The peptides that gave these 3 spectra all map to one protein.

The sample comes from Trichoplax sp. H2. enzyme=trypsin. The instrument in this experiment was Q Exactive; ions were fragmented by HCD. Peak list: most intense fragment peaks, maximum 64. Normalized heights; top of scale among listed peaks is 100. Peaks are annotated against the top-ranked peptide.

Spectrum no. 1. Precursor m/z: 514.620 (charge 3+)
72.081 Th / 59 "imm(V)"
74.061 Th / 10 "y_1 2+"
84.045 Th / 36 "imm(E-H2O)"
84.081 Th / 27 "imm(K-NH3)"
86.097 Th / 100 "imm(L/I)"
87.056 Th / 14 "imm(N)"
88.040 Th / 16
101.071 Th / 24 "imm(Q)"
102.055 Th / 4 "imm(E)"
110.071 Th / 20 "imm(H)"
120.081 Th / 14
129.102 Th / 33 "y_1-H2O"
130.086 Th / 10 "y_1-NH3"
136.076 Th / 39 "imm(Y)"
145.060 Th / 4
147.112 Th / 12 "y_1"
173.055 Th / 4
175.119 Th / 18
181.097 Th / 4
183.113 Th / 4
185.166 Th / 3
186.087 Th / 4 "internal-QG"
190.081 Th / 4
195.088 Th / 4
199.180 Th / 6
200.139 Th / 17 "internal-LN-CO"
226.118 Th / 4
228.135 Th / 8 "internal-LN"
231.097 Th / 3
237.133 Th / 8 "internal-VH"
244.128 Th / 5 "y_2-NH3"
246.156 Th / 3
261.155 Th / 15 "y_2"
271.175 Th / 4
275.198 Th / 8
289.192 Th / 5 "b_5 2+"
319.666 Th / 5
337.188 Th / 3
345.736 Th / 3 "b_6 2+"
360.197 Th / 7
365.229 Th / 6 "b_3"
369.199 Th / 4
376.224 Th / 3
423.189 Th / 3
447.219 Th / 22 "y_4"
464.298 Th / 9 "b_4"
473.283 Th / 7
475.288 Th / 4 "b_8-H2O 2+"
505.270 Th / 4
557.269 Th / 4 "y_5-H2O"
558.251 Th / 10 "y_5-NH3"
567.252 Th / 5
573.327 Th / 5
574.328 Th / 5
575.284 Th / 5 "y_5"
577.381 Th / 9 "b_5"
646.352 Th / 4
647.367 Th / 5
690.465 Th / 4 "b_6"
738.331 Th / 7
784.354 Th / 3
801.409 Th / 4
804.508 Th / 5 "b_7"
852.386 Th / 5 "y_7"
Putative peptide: KVHVILNYQGENK
Est. probability: 99%

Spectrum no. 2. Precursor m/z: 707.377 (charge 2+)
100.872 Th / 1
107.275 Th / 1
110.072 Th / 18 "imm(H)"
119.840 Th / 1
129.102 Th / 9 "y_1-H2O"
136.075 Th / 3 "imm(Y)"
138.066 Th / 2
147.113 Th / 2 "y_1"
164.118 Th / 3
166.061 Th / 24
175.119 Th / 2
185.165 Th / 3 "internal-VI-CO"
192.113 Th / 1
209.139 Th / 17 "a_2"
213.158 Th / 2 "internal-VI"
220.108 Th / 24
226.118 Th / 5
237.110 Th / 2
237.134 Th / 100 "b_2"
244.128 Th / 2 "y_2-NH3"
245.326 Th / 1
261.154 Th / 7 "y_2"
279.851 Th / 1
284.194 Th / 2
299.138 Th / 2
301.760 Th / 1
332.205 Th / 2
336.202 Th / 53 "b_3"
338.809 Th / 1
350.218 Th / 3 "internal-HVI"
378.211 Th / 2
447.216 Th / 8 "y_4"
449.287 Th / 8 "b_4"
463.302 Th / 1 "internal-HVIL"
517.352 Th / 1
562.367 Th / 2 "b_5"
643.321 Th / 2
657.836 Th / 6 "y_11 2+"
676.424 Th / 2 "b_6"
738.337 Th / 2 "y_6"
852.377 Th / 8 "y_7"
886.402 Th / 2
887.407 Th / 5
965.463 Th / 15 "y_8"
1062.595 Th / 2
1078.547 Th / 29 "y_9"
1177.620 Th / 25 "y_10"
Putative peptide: VHVILNYQGENK
Est. probability: 99%

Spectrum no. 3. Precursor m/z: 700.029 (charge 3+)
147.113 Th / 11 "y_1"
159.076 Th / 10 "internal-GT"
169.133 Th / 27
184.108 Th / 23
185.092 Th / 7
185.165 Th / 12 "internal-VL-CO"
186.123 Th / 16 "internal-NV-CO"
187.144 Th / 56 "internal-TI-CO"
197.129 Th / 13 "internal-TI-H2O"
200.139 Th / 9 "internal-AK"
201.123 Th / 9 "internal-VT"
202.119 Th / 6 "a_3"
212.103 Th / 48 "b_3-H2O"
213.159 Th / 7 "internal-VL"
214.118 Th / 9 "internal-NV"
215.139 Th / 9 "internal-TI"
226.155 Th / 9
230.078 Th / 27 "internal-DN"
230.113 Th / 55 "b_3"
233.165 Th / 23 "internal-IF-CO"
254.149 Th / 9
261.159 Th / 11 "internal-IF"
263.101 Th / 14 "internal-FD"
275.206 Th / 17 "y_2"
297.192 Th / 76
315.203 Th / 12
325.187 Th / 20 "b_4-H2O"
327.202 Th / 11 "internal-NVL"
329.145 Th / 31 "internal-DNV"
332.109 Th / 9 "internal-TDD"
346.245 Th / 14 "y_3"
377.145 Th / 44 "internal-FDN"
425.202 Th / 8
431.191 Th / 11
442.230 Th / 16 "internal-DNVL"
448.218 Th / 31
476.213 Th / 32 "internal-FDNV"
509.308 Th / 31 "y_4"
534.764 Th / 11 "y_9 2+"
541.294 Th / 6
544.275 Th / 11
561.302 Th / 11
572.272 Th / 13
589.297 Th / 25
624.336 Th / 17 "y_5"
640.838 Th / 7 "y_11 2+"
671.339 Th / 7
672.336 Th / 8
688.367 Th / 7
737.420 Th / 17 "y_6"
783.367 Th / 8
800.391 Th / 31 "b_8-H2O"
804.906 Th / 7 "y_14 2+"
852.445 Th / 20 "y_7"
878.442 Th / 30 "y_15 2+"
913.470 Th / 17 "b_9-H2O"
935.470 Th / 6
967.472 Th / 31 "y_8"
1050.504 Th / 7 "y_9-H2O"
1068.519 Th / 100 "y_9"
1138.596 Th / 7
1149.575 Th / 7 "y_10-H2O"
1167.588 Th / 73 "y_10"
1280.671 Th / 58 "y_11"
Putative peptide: AGTIFDNVLVTDDIDYAKK
Est. probability: 99%

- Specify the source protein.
  Calreticulin (TRIADDRAFT_63359, B3S3X6, Trichoplax adhaerens).

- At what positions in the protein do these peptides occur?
  KVHVILNYQGENK (143-155), VHVILNYQGENK (144-155), AGTIFDNVLVTDDIDYAKK (323-341).

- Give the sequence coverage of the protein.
  The peptides include 32 of the 411 residues of the protein (8%).